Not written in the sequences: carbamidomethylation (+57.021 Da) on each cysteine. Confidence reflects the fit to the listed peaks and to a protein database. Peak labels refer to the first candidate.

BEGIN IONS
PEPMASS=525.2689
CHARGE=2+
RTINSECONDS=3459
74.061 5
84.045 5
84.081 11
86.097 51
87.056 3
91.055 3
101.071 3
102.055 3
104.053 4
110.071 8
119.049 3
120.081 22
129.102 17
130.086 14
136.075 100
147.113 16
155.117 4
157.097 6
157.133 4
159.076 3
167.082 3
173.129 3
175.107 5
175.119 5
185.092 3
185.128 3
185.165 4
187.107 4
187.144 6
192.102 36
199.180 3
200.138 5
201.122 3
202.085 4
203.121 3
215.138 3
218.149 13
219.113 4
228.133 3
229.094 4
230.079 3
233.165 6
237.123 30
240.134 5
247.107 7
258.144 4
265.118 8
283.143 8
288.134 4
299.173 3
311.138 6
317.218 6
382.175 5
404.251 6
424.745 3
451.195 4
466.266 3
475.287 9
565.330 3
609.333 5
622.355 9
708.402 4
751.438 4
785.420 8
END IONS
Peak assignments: 147.113 -> y1; 218.149 -> y2; 317.218 -> y3; 404.251 -> y4; 475.287 -> y5; 622.355 -> y6; 785.420 -> y7; 265.118 -> b2; 129.102 -> y1-H2O; 130.086 -> y1-NH3; 200.138 -> y2-H2O; 201.122 -> y2-NH3; 247.107 -> b2-H2O; 237.123 -> a2; 159.076 -> int AS; 187.107 -> int SV; 219.113 -> int FA; 240.134 -> int ASV-H2O; 258.144 -> int ASV; 283.143 -> int YF-CO; 311.138 -> int YF; 382.175 -> int YFA; 74.061 -> imm(T); 84.081 -> imm(K-NH3); 120.081 -> imm(F); 136.075 -> imm(Y)
Sequence: YTYFASVAK (99%)
Modified residues: none
Elemental formula: C51H72N10O14
Calculated mass: 1048.5229 Da
Error: +0.3 ppm
Explained intensity: 59%
Stretches of unproven order: Y1-T2

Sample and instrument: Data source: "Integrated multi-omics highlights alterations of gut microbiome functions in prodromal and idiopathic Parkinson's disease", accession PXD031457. Fecal proteins reduced (DTT), alkylated (iodoacetamide), SP3 bead clean-up, trypsin digestion, two peptide elution fractions; nanoLC on Acclaim PepMap C18 coupled via TriVersa NanoMate to Q Exactive HF, full MS 350-1550 m/z at 120,000 resolution, label-free. Sample details: organism: human gut metagenome; material: feces. Enzymatic digestion was performed using trypsin. MS instrument: Q Exactive HF.